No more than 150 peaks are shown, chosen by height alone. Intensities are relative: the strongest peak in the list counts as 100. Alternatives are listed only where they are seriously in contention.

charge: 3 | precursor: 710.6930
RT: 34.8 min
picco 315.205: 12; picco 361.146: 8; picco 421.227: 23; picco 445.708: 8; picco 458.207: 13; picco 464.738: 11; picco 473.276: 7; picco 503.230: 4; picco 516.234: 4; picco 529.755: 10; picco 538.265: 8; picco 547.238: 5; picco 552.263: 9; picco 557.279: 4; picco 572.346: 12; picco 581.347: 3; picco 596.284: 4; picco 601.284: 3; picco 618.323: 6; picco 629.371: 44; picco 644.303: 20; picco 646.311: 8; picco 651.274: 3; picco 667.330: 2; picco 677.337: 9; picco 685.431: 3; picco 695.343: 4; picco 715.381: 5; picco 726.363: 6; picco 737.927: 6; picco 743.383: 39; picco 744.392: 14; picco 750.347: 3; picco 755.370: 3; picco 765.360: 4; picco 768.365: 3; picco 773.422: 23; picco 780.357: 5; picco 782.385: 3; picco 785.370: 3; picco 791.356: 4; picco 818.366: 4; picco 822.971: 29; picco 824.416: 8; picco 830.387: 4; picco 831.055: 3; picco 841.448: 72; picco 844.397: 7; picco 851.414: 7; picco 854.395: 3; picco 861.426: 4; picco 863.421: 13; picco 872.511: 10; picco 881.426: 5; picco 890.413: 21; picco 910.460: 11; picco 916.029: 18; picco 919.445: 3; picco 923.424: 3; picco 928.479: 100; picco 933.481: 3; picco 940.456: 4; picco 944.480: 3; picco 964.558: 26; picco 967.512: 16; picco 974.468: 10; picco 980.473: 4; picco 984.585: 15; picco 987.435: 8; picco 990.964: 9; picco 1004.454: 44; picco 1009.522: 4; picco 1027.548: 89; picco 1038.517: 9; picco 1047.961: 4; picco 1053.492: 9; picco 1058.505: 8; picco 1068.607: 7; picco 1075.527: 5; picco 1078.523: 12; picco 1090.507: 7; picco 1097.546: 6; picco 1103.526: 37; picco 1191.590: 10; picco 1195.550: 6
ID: DKDVWVM[Oxidation]NVVSPDGPNTLK (confident, 99%)
Theoretical neutral mass: 2129.0463 Da
Mass error: +5.1 ppm
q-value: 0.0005
Source protein: Probable methyltransferase PMT8 (At1g04430, Q940J9)
Residues: 479-497
Taxon: Arabidopsis thaliana
Precursor neutral mass: 2129.057 Da
Labelled peaks:
928.479	y9
1027.548	y10
841.448	y8
1004.454	b8
629.371	y6
743.383	b6
1103.526	b9
421.227	y8²⁺
890.413	b7
644.303	b5
744.392	b6 iso1
572.346	y5
464.738	y9²⁺
910.460	y9-H2O
552.263	b9²⁺
824.416	y8-NH3
445.708	b7²⁺
987.435	b8-NH3
726.363	b6-NH3
547.238	internal-WVM[Oxidation]N
715.381	a6
1075.527	a9
940.456	b8-CH4SO
1009.522	y10-H2O

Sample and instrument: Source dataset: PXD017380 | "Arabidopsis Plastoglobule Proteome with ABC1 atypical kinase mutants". The sample originates from Arabidopsis thaliana. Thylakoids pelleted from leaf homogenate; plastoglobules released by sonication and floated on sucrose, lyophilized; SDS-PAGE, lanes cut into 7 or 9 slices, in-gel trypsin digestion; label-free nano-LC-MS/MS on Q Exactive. Digestion enzyme: trypsin. MS used: Q Exactive.